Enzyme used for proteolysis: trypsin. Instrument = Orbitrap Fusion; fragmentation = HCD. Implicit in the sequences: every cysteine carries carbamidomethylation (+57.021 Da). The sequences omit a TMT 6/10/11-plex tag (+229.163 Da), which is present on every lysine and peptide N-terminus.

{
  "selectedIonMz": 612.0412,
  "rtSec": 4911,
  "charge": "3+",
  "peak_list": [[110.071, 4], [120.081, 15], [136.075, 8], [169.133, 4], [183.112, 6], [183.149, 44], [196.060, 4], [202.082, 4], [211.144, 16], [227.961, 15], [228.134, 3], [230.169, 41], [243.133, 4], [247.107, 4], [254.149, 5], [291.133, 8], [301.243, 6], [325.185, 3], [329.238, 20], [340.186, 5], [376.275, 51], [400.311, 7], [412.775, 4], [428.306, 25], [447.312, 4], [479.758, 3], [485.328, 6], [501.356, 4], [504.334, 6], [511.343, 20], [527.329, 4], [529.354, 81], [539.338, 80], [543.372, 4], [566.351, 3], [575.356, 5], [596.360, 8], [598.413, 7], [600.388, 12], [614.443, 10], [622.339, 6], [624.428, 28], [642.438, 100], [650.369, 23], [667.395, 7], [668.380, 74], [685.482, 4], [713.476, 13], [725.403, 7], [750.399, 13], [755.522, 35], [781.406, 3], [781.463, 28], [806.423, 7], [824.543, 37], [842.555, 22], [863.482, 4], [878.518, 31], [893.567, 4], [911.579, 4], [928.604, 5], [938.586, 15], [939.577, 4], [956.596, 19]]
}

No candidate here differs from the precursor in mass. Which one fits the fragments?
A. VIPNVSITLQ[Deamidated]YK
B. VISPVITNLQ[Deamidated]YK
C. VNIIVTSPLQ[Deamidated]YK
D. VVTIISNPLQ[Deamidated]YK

Selected: D, VVTIISNPLQ[Deamidated]YK.

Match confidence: 0.98
Explained peaks: 136.075 -> imm Y; 183.149 -> PL-CO internal; 202.082 -> SN internal; 211.144 -> PL internal; 230.169 -> tag ion; 243.133 -> LQ[Deamidated] internal; 301.243 -> a1; 325.185 -> NPL internal; 329.238 -> b1; 340.186 -> PLQ[Deamidated] internal; 376.275 -> y1; 400.311 -> a2; 428.306 -> b2; 501.356 -> a3; 511.343 -> b3-H2O; 529.354 -> b3; 539.338 -> y2; 614.443 -> a4; 624.428 -> b4-H2O; 642.438 -> b4; 650.369 -> y3-H2O; 668.380 -> y3; 755.522 -> b5; 781.463 -> y4; 824.543 -> b6-H2O; 842.555 -> b6; 878.518 -> y5; 928.604 -> a7; 938.586 -> b7-H2O; 939.577 -> b7-NH3; 956.596 -> b7